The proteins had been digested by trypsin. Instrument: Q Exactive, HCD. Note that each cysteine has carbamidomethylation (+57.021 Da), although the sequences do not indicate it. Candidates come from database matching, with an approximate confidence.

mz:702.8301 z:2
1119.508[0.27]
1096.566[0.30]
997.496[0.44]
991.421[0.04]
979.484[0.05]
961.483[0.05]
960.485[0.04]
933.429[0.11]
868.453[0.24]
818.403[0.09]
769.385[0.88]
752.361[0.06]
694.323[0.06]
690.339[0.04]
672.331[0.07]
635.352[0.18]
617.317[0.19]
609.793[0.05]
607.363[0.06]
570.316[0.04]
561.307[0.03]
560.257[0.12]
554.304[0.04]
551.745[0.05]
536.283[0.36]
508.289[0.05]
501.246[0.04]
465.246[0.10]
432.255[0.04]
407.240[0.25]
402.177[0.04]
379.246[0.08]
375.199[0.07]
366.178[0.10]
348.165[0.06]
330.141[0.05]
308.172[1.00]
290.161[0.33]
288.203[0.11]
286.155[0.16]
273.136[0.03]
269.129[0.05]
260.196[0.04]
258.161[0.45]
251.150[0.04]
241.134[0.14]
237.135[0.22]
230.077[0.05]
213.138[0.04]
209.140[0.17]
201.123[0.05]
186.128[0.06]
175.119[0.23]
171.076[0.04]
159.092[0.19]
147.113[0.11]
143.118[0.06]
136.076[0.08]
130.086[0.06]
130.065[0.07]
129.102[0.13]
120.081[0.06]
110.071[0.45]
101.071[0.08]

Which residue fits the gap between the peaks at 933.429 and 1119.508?
The peaks are 186.079 apart, matching tryptophan (W) with residue mass 186.079.

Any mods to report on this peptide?
No, none to report.

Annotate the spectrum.
101.071 Q immonium
129.102 y1-H2O
130.086 y1-NH3
147.113 y1
159.092 W immonium
258.161 a2
286.155 b2
432.255 y3
551.745 y8-NH3^2
560.257 y8^2
609.793 y9^2
672.331 y5-H2O
690.339 y5
694.323 prec-NH3^2
818.403 y6
933.429 y7
1119.508 y8

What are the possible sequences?
WVWDQEEERK
Est. probability: 0.99
Further peaks fit a co-eluting peptide: GIHVEVPPAEAER [z=2] - y1 175.119, b3 308.172, y3 375.199, b4 407.240, b5 536.283, b6 635.352, y7 769.385, y8 868.453, y9 997.496, y10 1096.566